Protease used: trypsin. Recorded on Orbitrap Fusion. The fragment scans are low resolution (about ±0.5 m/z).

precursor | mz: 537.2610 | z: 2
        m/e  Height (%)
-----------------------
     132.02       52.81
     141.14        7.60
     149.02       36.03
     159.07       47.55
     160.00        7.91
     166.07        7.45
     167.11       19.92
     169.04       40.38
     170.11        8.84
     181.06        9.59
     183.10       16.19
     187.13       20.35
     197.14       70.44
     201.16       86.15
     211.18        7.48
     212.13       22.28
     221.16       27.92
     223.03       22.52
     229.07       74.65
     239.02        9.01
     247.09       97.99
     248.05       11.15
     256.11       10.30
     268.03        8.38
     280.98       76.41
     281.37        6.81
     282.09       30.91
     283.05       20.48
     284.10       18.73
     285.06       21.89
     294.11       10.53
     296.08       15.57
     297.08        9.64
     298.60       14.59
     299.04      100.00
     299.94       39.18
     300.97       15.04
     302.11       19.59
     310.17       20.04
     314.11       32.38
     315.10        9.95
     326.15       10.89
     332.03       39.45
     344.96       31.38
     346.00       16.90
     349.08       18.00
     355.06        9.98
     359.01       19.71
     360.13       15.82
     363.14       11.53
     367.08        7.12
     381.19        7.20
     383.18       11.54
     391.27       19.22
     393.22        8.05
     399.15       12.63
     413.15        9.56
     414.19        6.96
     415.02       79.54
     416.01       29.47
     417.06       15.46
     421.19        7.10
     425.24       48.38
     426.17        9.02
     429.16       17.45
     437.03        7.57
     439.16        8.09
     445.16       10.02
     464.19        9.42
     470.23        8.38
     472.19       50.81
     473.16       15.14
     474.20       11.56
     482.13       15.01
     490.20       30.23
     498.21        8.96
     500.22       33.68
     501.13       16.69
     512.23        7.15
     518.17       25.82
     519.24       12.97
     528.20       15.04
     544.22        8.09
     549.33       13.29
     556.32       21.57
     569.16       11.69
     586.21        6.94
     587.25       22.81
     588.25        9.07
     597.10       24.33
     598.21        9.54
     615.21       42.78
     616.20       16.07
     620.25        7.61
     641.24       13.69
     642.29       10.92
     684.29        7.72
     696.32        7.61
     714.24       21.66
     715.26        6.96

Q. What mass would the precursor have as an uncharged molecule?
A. It is 1072.507 Da, since (m/z − 1.00728) × 2 gives that value.

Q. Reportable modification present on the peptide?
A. No, there is none to report.

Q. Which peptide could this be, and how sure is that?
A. ESDWPVIDL (high)

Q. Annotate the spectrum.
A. y1 132.02 | imm W 159.07 | y2 247.09 | b3-H2O 314.11 | b3 332.03 | b4 518.17 | p-H2O²⁺ 528.20 | y5 556.32 | b5 615.21 | b5+i 616.20 | b6-H2O 696.32 | b6 714.24 | b6+i 715.26